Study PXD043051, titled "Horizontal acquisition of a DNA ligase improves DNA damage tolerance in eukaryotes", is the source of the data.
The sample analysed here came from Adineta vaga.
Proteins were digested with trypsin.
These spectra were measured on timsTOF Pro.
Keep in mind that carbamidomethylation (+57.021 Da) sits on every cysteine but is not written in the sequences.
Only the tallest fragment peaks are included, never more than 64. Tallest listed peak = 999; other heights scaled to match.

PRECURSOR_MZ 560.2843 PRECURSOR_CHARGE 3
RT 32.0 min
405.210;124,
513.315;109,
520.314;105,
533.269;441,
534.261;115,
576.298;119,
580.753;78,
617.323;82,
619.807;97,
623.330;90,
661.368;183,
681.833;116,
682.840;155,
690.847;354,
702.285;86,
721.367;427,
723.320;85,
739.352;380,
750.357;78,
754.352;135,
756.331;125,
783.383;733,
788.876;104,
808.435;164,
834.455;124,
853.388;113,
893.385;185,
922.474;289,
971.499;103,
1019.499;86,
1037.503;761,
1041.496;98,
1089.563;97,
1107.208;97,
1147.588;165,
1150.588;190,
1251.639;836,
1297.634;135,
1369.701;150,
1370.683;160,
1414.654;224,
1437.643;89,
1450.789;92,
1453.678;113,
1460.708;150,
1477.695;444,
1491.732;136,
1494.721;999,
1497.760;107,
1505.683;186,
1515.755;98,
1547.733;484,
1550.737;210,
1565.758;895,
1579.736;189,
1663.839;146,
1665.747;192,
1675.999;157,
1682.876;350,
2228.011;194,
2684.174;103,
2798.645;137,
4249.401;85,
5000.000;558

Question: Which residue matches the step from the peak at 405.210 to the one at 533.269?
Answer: Delta = 128.059; match: glutamine (Q) (residue mass 128.059).

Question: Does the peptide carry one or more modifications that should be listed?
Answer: No, there is none to report.

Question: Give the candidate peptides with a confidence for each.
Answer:
* IANETIDNFKQETR: 99%

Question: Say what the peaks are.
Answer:
y3	405.210
y4	533.269
y5	661.368
y6	808.435
y7	922.474
y8	1037.503
y9	1150.588
y10	1251.639
y11++	690.847
y12	1494.721
y13	1565.758
y13++	783.383
y8-H2O	1019.499
y11-H2O++	681.833
y12-NH3	1477.695

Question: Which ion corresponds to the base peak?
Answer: m/z 1494.721 is labelled y12, which refers to the last 12 residues (NETIDNFKQETR), charge 1+.

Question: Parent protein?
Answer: Large ribosomal subunit protein mL50 (EDS130_LOCUS6993, A0A813T9P2, Adineta ricciae), residues 90 to 103 (shared; other genes: 1).